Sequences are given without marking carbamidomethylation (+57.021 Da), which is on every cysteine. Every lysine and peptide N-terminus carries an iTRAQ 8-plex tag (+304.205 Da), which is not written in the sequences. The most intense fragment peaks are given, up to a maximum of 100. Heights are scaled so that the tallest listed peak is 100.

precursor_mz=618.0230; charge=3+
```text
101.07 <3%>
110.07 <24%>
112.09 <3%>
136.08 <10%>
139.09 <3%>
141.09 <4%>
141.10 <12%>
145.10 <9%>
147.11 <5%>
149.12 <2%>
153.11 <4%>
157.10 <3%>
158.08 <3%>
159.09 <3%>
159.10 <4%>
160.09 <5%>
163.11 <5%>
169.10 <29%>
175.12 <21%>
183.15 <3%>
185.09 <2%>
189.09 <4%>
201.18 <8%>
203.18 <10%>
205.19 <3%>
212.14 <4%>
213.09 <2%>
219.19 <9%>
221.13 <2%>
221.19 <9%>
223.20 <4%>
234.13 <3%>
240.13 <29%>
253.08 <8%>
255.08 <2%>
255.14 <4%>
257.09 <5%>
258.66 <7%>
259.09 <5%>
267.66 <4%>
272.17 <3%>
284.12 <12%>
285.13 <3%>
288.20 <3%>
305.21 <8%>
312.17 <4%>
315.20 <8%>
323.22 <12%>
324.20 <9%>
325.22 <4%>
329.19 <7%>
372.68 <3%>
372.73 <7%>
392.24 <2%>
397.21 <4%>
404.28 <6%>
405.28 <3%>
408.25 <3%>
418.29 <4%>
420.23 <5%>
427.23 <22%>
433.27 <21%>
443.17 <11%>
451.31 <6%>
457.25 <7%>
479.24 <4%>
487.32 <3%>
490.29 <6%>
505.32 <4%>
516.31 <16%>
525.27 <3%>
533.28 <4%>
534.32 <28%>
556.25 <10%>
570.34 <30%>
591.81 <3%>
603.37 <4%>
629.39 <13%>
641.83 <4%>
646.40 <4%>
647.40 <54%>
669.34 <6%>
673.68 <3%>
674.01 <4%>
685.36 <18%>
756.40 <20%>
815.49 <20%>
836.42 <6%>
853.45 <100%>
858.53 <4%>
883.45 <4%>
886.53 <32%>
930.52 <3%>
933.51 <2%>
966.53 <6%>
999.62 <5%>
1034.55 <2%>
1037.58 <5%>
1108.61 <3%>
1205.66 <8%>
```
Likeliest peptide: QTLPAALPADLQGPR
How sure: 99%
Monoisotopic mass: 1851.0521 Da; Precursor mass error: -2.7 ppm; Backbone bonds with an ion: 14 of 14; Neutral mass: 1851.047 Da; Stretches of unproven order: none
Peaks accounted for: immonium Q (101.07) | immonium R-NH3 (112.09) | internal PA-CO (141.10) | internal PA (169.10) | y1 (175.12) | internal PAA (240.13) | y2-NH3 (255.14) | y2 (272.17) | internal PAD (284.12) | y3-NH3 (312.17) | y3 (329.19) | internal LPAD (397.21) | a1 (405.28) | y8++ (427.23) | b1 (433.27) | y4 (457.25) | b2-H2O (516.31) | internal PADLQ (525.27) | b2 (534.32) | y5 (570.34) | b3-H2O (629.39) | b3 (647.40) | y6 (685.36) | y7 (756.40) | b5 (815.49) | y8 (853.45) | a6 (858.53) | b6 (886.53) | y9 (966.53) | b7 (999.62) | y10 (1037.58) | y11 (1108.61) | y12 (1205.66)

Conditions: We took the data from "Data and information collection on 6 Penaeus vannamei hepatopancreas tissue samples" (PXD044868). The specimen is from Penaeus vannamei. Recorded for this sample: material: hepatopancreas; treatment: white spot syndrome virus infection; time: 12 h post infection. Proteins were digested with trypsin. Spectra were acquired on Q Exactive HF.